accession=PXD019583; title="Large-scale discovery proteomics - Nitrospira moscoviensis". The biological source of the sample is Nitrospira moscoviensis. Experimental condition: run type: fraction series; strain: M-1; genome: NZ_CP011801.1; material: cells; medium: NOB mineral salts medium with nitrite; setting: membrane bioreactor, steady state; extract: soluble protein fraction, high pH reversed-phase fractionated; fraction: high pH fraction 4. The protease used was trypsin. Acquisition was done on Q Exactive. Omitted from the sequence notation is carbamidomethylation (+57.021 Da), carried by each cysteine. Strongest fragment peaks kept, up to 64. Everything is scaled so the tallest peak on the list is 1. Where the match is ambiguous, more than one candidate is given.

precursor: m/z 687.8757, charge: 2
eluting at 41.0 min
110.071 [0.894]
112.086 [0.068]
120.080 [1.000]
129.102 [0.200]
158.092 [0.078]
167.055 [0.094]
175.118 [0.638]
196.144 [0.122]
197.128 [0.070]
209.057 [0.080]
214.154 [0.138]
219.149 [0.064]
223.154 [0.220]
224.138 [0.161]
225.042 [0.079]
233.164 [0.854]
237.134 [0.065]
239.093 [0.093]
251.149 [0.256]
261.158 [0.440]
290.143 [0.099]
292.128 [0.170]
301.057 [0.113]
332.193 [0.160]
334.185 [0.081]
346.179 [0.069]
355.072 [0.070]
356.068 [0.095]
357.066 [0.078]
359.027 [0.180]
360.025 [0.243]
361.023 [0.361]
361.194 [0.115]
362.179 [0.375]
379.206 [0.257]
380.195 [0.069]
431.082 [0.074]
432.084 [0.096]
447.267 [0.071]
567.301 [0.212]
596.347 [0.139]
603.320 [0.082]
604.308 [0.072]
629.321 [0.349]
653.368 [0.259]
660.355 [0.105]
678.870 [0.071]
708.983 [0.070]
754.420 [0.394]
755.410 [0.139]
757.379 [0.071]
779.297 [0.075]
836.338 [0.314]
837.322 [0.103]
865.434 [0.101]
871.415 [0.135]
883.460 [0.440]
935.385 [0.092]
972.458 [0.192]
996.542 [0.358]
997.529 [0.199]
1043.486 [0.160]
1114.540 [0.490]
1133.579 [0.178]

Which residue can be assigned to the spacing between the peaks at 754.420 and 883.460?
Difference 129.040, in line with glutamate (E) (residue mass 129.043).

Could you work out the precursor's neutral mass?
1373.737 Da. Working: subtract the proton mass 1.00728 from the m/z, then multiply by 2.

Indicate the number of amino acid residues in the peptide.
It contains 12 residues.

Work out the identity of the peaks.
y_1	175.118
y_5	596.347
y_6	653.368
y_7	754.420
y_8	883.460
y_9	996.542
y_10 2+	567.301
b_3	379.206
y_1-NH3	158.092
b_2-H2O	224.138
b_3-H2O	361.194
b_3-NH3	362.179
b_5-H2O	603.320
b_5-NH3	604.308
a_2	214.154
precursor-H2O 2+	678.870
imm H	110.071
imm R-NH3	112.086

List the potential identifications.
#1 QLHLETGPPNLR (prob. 0.99)
Probable co-eluting peptide: FIAATNQPLEDR (2+), giving b_2 261.158, y_2 290.143, b_3 332.193, y_5 629.321, y_6 757.379, y_10 1114.540